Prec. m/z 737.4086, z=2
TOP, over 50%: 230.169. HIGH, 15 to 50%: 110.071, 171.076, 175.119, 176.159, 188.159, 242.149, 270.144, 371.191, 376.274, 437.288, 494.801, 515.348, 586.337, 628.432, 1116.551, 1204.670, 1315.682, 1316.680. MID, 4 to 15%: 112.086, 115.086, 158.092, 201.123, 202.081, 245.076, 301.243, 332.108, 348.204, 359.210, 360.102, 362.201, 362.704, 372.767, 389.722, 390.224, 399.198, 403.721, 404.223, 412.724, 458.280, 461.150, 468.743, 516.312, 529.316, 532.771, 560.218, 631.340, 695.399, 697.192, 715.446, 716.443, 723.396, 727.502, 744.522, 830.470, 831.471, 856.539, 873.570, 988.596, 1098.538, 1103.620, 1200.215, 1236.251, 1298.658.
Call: [Acetyl]-GAVTDDEVIRK[TMT6plex]
Certainty: firm
Next best: n/a
PTMs: acetylation on the N-terminus and a TMT 6/10/11-plex tag on K11 | Elemental formula: C60[13C]4H109N16[15N]O22 | Calculated monoisotopic mass: 1472.8038 Da | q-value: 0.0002 | Organism: Homo sapiens | Residues the ladder does not order: G1-A2, V8-R10
Fragment assignments: {"376.274": "y1 +K[TMT6plex]", "744.522": "y4 +VIR", "873.570": "y5 +E", "437.288": "y5^2", "988.596": "y6 +D", "494.801": "y6^2", "1103.620": "y7 +D", "1204.670": "y8 +T", "171.076": "b2 +[Acetyl]-GA", "270.144": "b3 +V", "371.191": "b4 +T", "1098.538": "b10", "515.348": "y2-NH3", "628.432": "y3-NH3", "727.502": "y4-NH3", "856.539": "y5-NH3", "242.149": "a3", "332.108": "int TDD", "360.102": "int DDE", "461.150": "int TDDE", "112.086": "Imm-R-NH3", "230.169": "cleaved tag"}

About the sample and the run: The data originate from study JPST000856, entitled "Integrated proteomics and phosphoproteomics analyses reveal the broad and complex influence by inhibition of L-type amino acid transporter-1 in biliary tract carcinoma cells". Organism(s): Homo sapiens. Recorded for this sample: strain: KKU-213; material: biliary tract cancer cells; extract: whole proteome. Digestion protease: trypsin. Instrument | Q Exactive.